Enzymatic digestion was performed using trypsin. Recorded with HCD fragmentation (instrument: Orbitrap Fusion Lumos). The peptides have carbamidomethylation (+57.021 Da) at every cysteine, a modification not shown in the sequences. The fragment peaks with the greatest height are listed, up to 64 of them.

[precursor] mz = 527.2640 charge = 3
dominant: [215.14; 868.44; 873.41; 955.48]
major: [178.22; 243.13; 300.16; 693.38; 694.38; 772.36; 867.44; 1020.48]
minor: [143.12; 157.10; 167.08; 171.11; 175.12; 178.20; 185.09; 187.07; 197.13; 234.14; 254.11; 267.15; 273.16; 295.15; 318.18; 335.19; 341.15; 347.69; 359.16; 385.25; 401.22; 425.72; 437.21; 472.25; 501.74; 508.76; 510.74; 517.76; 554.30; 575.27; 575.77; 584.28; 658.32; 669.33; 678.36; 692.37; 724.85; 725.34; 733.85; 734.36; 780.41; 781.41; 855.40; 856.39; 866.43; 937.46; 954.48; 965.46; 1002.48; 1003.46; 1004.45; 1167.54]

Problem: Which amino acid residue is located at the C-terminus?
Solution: Lysine [K].

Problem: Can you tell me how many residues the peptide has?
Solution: Length: 14 residues.

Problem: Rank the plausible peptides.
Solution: LEGLFFTNGEHTSK
Probability correct: 99%

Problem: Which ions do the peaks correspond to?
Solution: internal-GL-CO 143.12 | internal-GL 171.11 | internal-EG 187.07 | a2 215.14 | y2 234.14 | b2 243.13 | internal-FF-CO 267.15 | internal-FF 295.15 | b3 300.16 | internal-GLF 318.18 | y3 335.19 | y8++ 437.21 | y4 472.25 | y9-H2O++ 501.74 | y9++ 510.74 | y10-H2O++ 575.27 | y10-NH3++ 575.77 | y10++ 584.28 | y6 658.32 | y12++ 669.33 | y13-H2O++ 724.85 | y13-NH3++ 725.34 | y13++ 733.85 | y13++ 13C 734.36 | y7 772.36 | y8-H2O 855.40 | y8-NH3 856.39 | y8 873.41 | y9-H2O 1002.48 | y9-NH3 1003.46 | y9 1020.48 | y10 1167.54

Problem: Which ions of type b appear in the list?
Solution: b2 and b3.

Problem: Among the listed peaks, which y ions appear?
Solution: y2, y3, y4, y6, y7, y8, y9, y10, y12 and y13.

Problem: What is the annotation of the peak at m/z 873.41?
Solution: The ion y8 gives the peak at m/z 873.41; it corresponds to the last 8 residues (TNGEHTSK), charge 1+.